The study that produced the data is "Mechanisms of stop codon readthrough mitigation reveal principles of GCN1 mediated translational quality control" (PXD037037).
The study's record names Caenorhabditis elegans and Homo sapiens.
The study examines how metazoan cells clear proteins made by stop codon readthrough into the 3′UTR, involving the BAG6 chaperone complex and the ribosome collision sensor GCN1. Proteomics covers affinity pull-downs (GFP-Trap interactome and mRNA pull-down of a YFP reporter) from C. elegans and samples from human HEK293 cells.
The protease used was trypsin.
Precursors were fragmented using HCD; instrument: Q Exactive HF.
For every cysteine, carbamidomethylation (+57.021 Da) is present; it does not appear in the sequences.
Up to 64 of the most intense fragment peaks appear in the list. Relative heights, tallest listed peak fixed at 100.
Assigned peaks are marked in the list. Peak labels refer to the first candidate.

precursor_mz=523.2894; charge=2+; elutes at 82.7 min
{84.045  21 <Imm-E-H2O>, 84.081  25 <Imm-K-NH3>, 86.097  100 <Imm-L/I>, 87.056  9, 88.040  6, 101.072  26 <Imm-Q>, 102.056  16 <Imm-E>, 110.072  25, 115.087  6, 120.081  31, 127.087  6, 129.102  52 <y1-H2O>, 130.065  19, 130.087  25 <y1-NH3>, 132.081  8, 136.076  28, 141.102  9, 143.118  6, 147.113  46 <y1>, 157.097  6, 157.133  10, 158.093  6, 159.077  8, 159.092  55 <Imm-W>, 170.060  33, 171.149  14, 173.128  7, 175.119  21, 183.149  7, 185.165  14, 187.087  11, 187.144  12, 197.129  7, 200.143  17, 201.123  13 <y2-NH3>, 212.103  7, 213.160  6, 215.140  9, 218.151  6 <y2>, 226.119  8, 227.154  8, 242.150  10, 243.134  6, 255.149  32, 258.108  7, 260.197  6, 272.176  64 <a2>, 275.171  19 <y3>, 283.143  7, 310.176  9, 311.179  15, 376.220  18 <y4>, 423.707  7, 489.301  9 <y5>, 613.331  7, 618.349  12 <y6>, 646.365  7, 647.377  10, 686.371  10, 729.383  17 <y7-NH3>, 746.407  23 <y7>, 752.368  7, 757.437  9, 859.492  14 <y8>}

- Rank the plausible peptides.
  WIQELTGAK
Conf.: very strong

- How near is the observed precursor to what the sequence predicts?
  Theory gives m/z 523.2875; the error is then +3.7 ppm.

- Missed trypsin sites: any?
  No site was missed.